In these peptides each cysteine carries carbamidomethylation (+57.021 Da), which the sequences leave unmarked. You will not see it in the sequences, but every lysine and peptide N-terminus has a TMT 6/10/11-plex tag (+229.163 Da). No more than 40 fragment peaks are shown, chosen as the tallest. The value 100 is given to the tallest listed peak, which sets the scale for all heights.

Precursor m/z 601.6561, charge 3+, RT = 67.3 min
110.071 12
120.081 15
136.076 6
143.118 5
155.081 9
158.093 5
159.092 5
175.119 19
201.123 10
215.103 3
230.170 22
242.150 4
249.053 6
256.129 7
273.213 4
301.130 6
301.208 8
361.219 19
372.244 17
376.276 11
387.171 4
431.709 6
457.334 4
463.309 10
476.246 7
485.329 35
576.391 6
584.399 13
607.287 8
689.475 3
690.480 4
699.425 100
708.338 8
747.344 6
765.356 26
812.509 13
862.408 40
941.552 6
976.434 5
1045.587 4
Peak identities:
| m/z | ion |
|---|---|
| 175.119 | y1 +R |
| 361.219 | y3 +SV |
| 476.246 | y4 +D |
| 607.287 | y5 +M |
| 708.338 | y6 +T |
| 765.356 | y7 +G |
| 862.408 | y8 +P |
| 431.709 | y8²⁺ |
| 301.208 | b1 +A |
| 372.244 | b2 +A |
| 485.329 | b3 +L |
| 584.399 | b4 +V |
| 699.425 | b5 +D |
| 812.509 | b6 +L |
| 941.552 | b7 +E |
| 158.093 | y1-NH3 |
| 747.344 | y7-H2O |
| 273.213 | a1 |
| 457.334 | a3 |
| 155.081 | int. PG |
| 215.103 | int. VD |
| 256.129 | int. PGT |
| 387.171 | int. PGTM |
| 230.170 | whole tag |
Shortlist:
* AALVDLEPGTMDSVR (prob. 0.99)
Modifications: only the fixed ones
Molecular formula: C74[13C]4H132N19[15N]O26S
Precursor mass error: +1.0 ppm
Bonds covered: 13 of 14
Protein match: Tubulin beta-6 chain (TUBB6, Q9BUF5)
Protein positions: 63-77

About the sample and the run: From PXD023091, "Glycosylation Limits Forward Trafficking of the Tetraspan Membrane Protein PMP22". Source species: Homo sapiens. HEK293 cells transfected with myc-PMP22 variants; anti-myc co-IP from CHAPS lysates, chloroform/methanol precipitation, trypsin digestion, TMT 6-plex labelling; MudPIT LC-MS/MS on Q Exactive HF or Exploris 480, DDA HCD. Conditions of this sample: strain: HEK293; material: cell lysate; treatment: anti-myc co-immunoprecipitation (PMP22 bait); extract: anti-myc immunoprecipitate; method: TMT 6-plex, MudPIT LC-MS/MS. The digesting enzyme was trypsin. Peptide fragmentation: HCD.